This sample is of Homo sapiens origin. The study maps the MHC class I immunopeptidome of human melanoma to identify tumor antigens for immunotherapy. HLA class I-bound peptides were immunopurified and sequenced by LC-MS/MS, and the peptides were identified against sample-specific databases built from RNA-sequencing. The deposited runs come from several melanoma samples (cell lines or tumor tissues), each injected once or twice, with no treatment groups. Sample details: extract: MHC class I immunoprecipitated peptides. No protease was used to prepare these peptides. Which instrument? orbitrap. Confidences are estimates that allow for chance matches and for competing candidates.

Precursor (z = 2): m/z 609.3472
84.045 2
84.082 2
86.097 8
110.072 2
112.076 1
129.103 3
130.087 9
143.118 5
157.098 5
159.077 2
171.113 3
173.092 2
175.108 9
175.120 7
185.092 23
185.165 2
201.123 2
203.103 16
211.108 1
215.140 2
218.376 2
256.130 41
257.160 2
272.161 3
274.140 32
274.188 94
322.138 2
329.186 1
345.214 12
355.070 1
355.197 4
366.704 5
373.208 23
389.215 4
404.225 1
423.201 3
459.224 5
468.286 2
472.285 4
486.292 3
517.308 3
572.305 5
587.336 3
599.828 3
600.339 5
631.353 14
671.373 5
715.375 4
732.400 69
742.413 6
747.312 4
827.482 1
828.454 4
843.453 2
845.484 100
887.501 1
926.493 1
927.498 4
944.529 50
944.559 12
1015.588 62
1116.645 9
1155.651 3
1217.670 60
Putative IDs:
#1 TTAVITNKDVR | 99%
Modifications: none
Chemical formula: C51H92N16O18
Precursor error: +1.9 ppm
Explained intensity: 76%
Bond coverage: 10 of 10
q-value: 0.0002
Protein match: Eukaryotic translation initiation factor 3 subunit E (EIF3E, P60228)
Organism: Homo sapiens
Labelled peaks: 84.08 = immonium K-17, 86.10 = immonium L/I, 143.12 = internal AV-28, 171.11 = internal AV, 173.09 = internal TA, 175.11 = a2, 175.12 = y1, 185.09 = b2-18, 203.10 = b2, 215.14 = internal IT, 256.13 = b3-18, 257.16 = y2-17, 272.16 = internal TAV, 274.14 = b3, 274.19 = y2, 345.21 = a4, 355.20 = b4-18, 366.70 = y6^2+, 373.21 = b4, 389.22 = y3, 459.22 = internal TNKD, 468.29 = b5-18, 486.29 = b5, 517.31 = y4, 587.34 = b6, 600.34 = parent-18^2+, 631.35 = y5, 715.38 = y6-17, 732.40 = y6, 827.48 = y7-18, 828.45 = y7-17, 845.48 = y7, 926.49 = b9-18, 944.56 = y8, 1015.59 = y9, 1116.65 = y10